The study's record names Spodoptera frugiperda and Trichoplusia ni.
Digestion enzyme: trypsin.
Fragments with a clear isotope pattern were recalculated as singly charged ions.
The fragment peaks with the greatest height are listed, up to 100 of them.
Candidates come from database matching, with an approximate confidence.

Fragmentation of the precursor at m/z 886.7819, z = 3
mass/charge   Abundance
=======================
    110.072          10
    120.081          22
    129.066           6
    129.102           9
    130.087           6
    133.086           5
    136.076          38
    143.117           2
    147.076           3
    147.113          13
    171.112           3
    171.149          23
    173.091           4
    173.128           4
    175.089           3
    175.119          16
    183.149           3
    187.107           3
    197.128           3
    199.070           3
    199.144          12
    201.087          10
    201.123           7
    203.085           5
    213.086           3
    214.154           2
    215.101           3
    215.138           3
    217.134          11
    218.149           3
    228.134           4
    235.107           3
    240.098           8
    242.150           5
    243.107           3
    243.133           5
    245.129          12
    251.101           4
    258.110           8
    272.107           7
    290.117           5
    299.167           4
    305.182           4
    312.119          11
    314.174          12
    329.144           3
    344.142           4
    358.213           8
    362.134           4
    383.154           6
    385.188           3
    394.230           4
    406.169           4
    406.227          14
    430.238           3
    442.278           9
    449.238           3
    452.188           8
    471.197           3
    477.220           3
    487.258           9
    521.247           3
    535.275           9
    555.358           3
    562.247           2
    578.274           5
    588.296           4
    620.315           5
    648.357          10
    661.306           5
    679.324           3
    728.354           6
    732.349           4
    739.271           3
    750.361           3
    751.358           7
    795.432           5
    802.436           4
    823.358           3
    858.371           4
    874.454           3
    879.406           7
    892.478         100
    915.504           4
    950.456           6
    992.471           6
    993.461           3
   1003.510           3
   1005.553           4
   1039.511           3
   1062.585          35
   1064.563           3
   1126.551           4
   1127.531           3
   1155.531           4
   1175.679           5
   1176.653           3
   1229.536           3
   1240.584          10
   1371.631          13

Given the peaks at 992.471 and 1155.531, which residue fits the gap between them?
Difference 163.060, in line with tyrosine (Y) (residue mass 163.063).

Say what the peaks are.
y8	892.48
Y immonium	136.08
y10	1062.59
a2	171.15
F immonium	120.08
y4	406.23
y1	147.11
b3	314.17
internal PF	245.13
b2	199.14
internal PF-CO	217.13
y6	648.36
internal AE	201.09
y1-H2O	129.10
y5	535.28
internal PFLE	487.26
internal IPF	358.21
internal EQ-H2O	240.10
internal EQ	258.11
y2-NH3	201.12
b9	992.47
y1-NH3	130.09
internal LE	243.13
y7	795.43
y11	1175.68
b5	578.27
b6-H2O	661.31
internal QL	242.15
b10	1155.53
y9	1005.55
y3	305.18
b7-H2O	732.35
internal TA	173.09
b7	750.36
internal NQ	243.11
internal VD	215.10
y8-H2O	874.45
y2	218.15
internal AEQ	329.14
internal LG	171.11
b6	679.32
internal LE-CO	215.14
internal YA	235.11
internal VD-CO	187.11
a10	1127.53
internal LG-CO	143.12
internal QL-CO	214.15

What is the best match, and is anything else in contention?
VVDYTTANQYAEQLGIPFLETSAK
Match probability: 0.99

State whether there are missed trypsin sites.
It has none.

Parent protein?
Ras-related protein ORAB-1 (LOC118275389, A0A9R0EPK8, Spodoptera frugiperda), residues 130 to 153 (shared; other genes: 1).

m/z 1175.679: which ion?
The identity of the m/z 1175.679 peak is y11: the last 11 residues (LGIPFLETSAK), charge 1+.

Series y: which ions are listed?
y1, y2, y3, y4, y5, y6, y7, y8, y9, y10 and y11.